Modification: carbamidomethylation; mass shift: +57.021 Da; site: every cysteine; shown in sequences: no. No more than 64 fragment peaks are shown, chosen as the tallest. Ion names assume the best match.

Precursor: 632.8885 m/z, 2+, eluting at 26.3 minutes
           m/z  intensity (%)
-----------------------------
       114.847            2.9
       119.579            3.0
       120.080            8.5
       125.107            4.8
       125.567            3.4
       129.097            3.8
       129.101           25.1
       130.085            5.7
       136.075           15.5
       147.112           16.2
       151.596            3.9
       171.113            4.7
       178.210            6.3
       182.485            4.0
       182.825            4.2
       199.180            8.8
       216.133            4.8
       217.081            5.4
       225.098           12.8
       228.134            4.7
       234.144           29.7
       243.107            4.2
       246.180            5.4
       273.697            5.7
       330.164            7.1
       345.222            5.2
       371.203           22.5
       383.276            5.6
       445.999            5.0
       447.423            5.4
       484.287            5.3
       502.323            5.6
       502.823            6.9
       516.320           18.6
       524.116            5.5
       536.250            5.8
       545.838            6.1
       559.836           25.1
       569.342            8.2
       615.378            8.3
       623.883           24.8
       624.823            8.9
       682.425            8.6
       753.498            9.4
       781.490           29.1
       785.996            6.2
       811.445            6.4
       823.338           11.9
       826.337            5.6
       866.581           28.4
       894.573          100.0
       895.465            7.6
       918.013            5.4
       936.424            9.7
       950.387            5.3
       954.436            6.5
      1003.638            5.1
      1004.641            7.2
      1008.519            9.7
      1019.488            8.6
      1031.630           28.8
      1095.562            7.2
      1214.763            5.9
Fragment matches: y(1) 147.112 | y(2) 234.144 | y(3) 371.203 | y(4) 484.287 | b(3) 383.276 | b(5) 569.342 | b(6) 682.425 | b(7) 781.490 | b(8) 894.573 | b(9) 1031.630 | b(9)^2 516.320 | b(10)^2 559.836 | y(1)-18 129.101 | y(1)-17 130.085 | y(2)-18 216.133 | a(2) 199.180 | a(7) 753.498 | a(8) 866.581 | a(9) 1003.638 | precursor-18^2 623.883 | internal HS 225.098
First choice: LLRGEIVLHSK - 99%
Modified residues: none; Matched intensity: 62%; Bonds covered: 7 of 10; Observed mass: 1263.762 Da; Order not shown by the fragments: L1-R3, G4-E5

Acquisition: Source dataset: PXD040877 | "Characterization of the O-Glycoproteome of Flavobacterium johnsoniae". The biological material was derived from Flavobacterium johnsoniae UW101. Recorded for this sample: strain: UW101; extract: SDS-PAGE gel bands, trypsin digest. The peptides result from digestion with trypsin. Acquisition was done on Orbitrap Fusion Lumos.